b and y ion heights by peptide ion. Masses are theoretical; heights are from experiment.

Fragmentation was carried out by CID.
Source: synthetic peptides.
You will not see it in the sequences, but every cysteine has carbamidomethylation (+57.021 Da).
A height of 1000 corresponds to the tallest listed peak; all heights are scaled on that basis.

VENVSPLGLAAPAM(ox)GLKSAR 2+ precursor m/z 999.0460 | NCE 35
333.188 (32) "y3"
343.161 (32) "b3"
461.283 (32) "y4"
529.262 (65) "b5"
629.850 (32) "y13^2"
631.389 (65) "y6"
734.919 (516) "y15^2"
739.398 (65) "b7"
778.424 (323) "y7"
796.420 (65) "b8"
827.969 (97) "y17^2"
884.991 (161) "y18^2"
909.504 (129) "b9"
946.514 (1000) "y9"
949.512 (65) "y19^2"
980.541 (161) "b10"
1017.551 (452) "y10"
1051.578 (161) "b11"
1088.588 (484) "y11"
1201.672 (129) "y12"
1258.694 (323) "y13"
1468.830 (452) "y15"
1555.862 (161) "y16"

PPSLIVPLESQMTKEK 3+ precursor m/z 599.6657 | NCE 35
195.113 (26) "b2"
276.155 (51) "y2"
282.145 (26) "b3"
382.702 (26) "y6^2"
395.229 (90) "b4"
404.250 (38) "y3"
426.218 (295) "y7^2"
490.740 (115) "y8^2"
505.298 (205) "y4"
508.313 (231) "b5"
547.282 (26) "y9^2"
607.381 (782) "b6"
636.339 (346) "y5"
645.342 (205) "y11^2"
701.884 (244) "y12^2"
758.426 (180) "y13^2"
761.421 (13) "b14^2"
764.397 (103) "y6"
801.942 (526) "y14^2"
817.518 (346) "b8"
825.942 (321) "b15^2"
850.469 (1000) "y15^2"
851.429 (398) "y7"
946.561 (231) "b9"
980.472 (218) "y8"
1033.593 (13) "b10"
1093.556 (38) "y9"
1161.651 (26) "b11"
1190.609 (205) "y10"
1289.677 (26) "y11"

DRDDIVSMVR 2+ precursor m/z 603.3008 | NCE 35
175.119 (20) "y1"
272.135 (20) "b2"
357.674 (10) "b6^2"
387.162 (70) "b3"
405.228 (20) "y3"
466.711 (10) "b8^2"
467.737 (10) "y8^2"
492.260 (60) "y4"
502.189 (180) "b4"
516.245 (20) "b9^2"
545.787 (1000) "y9^2"
591.328 (70) "y5"
615.273 (10) "b5"
704.412 (240) "y6"
714.342 (60) "b6"
801.374 (30) "b7"
819.439 (80) "y7"
932.414 (50) "b8"
934.466 (70) "y8"
1031.483 (70) "b9"